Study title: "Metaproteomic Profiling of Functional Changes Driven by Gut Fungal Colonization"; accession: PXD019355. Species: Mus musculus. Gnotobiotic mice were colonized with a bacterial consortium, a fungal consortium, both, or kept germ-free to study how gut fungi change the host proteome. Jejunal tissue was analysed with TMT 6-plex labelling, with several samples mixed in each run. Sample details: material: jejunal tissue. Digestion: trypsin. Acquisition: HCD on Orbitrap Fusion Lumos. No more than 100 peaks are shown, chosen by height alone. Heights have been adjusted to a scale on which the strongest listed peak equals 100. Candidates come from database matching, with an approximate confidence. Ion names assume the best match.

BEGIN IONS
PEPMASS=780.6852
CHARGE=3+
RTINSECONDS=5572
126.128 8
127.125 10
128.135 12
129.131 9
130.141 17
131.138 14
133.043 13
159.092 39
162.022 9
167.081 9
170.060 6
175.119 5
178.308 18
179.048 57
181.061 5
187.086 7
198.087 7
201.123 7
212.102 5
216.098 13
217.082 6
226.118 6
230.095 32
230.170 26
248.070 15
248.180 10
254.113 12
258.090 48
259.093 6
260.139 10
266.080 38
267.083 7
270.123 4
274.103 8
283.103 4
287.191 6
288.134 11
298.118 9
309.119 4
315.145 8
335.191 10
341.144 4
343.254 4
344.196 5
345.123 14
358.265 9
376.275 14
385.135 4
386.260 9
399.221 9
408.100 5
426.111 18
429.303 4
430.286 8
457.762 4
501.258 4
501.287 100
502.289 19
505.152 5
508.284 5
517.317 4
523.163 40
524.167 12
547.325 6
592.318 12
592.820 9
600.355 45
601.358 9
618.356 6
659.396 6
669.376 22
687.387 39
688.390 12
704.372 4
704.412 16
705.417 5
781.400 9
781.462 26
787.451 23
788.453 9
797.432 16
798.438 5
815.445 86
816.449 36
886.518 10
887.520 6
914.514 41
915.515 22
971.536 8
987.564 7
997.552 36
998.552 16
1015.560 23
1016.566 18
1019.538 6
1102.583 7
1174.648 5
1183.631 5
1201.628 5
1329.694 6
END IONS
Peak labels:
ion	m/z
reporter ion	126.128
reporter ion	127.125
reporter ion	128.135
reporter ion	129.131
reporter ion	130.141
reporter ion	131.138
immonium C(cam)	133.043
immonium W	159.092
y1	179.048
internal SQ-H2O	198.087
internal VT	201.123
internal SQ	216.098
internal DT	217.082
internal PC[+57.0215]-CO	230.095
intact tag	230.170
y2-H2O	248.070
internal PC[+57.0215]	258.090
internal PC[+57.0215] iso1	259.093
internal TW-CO	260.139
y2	266.080
y2 iso1	267.083
internal TW-H2O	270.123
internal GDT	274.103
b1	287.191
internal TW	288.134
internal WQ	315.145
internal PC[+57.0215]S	345.123
a2	358.265
b2	386.260
y3-H2O	408.100
y3	426.111
b3	501.287
b3 iso1	502.289
y4-H2O	505.152
y4	523.163
y4 iso1	524.167
b4	600.355
b4 iso1	601.358
a5	659.396
b5-H2O	669.376
b5	687.387
b5 iso1	688.390
a6	787.451
a6 iso1	788.453
b6-H2O	797.432
b6-H2O iso1	798.438
b6	815.445
b6 iso1	816.449
a7	886.518
a7 iso1	887.520
b7	914.514
b7 iso1	915.515
a8	987.564
b8-H2O	997.552
b8-H2O iso1	998.552
b8	1015.560
b8 iso1	1016.566
b9-H2O	1183.631
b10	1329.694
Possible peptides: {"[+229.1629]-GVDVSQVTWQSQGDTPC[+57.0215]SC[+57.0215]": "99%"}
Modified residues: a TMT 6/10/11-plex tag on the N-terminus, carbamidomethylation on C17 and carbamidomethylation on C19 | Molecular formula: C93[13C]4H151N26[15N]O36S2 | Calculated monoisotopic mass: 2339.0361 Da | Mass error: -1.0 ppm | Cleavages seen: 13 of 18 | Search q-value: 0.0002 | Organism: Mus musculus | Neutral mass: 2339.034 Da | Cleavage: one end was not made by the enzyme